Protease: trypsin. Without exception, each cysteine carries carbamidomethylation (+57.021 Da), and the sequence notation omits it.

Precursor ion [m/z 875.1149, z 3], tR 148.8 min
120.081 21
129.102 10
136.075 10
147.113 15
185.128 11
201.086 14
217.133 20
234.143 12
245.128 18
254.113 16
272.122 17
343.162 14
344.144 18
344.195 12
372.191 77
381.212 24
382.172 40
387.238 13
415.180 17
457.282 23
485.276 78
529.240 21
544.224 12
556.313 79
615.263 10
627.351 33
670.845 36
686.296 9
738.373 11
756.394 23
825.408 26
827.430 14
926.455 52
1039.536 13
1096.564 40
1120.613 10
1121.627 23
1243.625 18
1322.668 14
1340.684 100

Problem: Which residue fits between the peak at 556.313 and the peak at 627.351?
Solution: Between the peaks lies a gap of 71.038, matching alanine (A), for which the residue mass is 71.037.

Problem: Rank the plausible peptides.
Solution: {"[Gln->pyro-Glu]-QFLLAAEAIDDIPFGITSNSGVFSK": "near certain"}

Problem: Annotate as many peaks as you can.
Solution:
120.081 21 F immonium
129.102 10 y1-H2O
136.075 10 unassigned
147.113 15 y1
185.128 11 int LA
201.086 14 int AE
217.133 20 int PF-CO
234.143 12 y2
245.128 18 int PF
254.113 16 int AAE-H2O
272.122 17 int AAE
343.162 14 int AAEA
344.144 18 int IDD
344.195 12 a3
372.191 77 b3
381.212 24 y3
382.172 40 unassigned
387.238 13 unassigned
415.180 17 int AIDD
457.282 23 a4
485.276 78 b4
529.240 21 unassigned
544.224 12 unassigned
556.313 79 b5
615.263 10 unassigned
627.351 33 b6
670.845 36 y13²⁺
686.296 9 unassigned
738.373 11 y7
756.394 23 b7
825.408 26 y8
827.430 14 b8
926.455 52 y9
1039.536 13 y10
1096.564 40 y11
1120.613 10 unassigned
1121.627 23 unassigned
1243.625 18 y12
1322.668 14 y13-H2O
1340.684 100 y13

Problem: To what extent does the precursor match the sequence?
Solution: The error is +0.4 ppm, given a calculated m/z of 875.1145.